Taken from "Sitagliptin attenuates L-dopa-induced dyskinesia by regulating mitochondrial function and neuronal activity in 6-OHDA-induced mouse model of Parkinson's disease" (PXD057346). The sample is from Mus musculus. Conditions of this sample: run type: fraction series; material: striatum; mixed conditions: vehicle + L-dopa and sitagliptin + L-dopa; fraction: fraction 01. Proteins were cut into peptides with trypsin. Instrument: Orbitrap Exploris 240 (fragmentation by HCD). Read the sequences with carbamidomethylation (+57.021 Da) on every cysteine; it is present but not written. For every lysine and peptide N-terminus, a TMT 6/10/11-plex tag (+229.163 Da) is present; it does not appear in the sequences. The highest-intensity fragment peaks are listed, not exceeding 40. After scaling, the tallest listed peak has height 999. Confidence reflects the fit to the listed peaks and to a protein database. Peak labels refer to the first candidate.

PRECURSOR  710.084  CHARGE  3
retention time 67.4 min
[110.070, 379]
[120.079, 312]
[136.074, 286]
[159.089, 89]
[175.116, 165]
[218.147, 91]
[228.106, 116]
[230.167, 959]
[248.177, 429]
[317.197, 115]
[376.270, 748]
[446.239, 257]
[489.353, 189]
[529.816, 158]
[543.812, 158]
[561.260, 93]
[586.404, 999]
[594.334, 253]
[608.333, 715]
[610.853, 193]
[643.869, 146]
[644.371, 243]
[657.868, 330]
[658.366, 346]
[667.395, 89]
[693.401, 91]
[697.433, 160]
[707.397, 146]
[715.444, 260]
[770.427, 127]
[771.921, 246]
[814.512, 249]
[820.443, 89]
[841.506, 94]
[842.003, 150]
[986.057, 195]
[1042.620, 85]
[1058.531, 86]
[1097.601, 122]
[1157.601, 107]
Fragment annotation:
ion	m/z
y1	376.27
y2	489.35
y3	586.40
y4	715.44
y5	814.51
y7	1042.62
y10++	842.00
b1	317.20
b2	446.24
b5++	543.81
b6++	608.33
b7++	657.87
b8++	707.40
b9++	771.92
b10++	820.44
y4-H2O	697.43
int EPKW	770.43
Imm-W	159.09
intact tag	230.17
b7++ 13C	658.37
Call: SEPKWEVVEPLK, confident
Intensity explained: 64% | Bond coverage: 9 of 11 | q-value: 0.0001 | From protein: PX domain-containing protein kinase-like protein (Pxk, Q8BX57) | Position in protein: 142-153 | Precursor neutral mass: 2127.230 Da